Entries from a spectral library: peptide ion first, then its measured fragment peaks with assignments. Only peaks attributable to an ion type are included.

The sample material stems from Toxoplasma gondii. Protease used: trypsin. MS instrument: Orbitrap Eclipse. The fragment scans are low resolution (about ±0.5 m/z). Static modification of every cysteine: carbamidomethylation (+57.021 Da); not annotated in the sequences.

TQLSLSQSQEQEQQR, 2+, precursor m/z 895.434
175.1: 15 y1
212.1: 5 b2-H2O
230.1: 100 b2
303.2: 11 y2
325.3: 5 b3-H2O
326.2: 5 b3-NH3
343.2: 24 b3
412.3: 25 b4-H2O
430.2: 20 b4
431.3: 22 y3
432.2: 6 y3 13C
525.3: 11 b5-H2O
560.3: 17 y4
561.3: 5 y4 13C
612.5: 4 b6-H2O
630.4: 5 b6
670.3: 4 y5-H2O
688.4: 18 y5
689.3: 9 y5 13C
740.4: 6 b7-H2O
817.4: 21 y6
818.4: 13 y6 13C
827.5: 5 b8-H2O
928.4: 4 y7-NH3
945.5: 26 y7
946.5: 8 y7 13C
1015.6: 6 y8-NH3
1032.6: 64 y8
1033.6: 25 y8 13C
1143.6: 11 y9-NH3
1144.6: 9 y9-NH3 13C
1160.6: 33 y9
1161.6: 19 y9 13C
1229.6: 4 y10-H2O
1230.7: 11 b11
1231.7: 4 b11 13C
1247.7: 79 y10
1248.6: 64 y10 13C
1343.7: 4 y11-NH3
1360.8: 17 y11
1361.9: 16 y11 13C
1429.8: 5 y12-H2O
1447.8: 44 y12
1448.8: 37 y12 13C
1560.9: 22 y13
1562.0: 19 y13 13C
Confidence: very strong, 99%